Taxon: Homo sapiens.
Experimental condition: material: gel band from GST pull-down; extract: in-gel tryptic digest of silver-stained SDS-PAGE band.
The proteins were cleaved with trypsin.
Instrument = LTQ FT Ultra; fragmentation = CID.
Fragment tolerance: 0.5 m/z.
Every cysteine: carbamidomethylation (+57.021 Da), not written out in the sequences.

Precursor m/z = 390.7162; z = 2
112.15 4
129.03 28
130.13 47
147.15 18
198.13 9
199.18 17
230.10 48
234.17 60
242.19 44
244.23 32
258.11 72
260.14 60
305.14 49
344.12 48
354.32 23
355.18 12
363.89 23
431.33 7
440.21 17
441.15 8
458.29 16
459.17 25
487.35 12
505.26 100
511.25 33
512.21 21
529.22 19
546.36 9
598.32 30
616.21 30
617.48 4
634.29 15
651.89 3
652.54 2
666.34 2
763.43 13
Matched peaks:
147.15: y(1) +K
234.17: y(2) +S
305.14: y(3) +A
505.26: y(5) +IS
652.54: y(6) +F
634.29: b(6)
129.03: y(1)-18
487.35: y(5)-18
258.11: b(2)-18
458.29: b(4)-18
459.17: b(4)-17
529.22: b(5)-18
616.21: b(6)-18
Proposed peptide: QFISASK [secure, 99%]
PTMs: none; Chemical formula: C35H57N9O11; Precursor error: +0.1 ppm; Intensity explained: 46%; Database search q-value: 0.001; Species: Bos taurus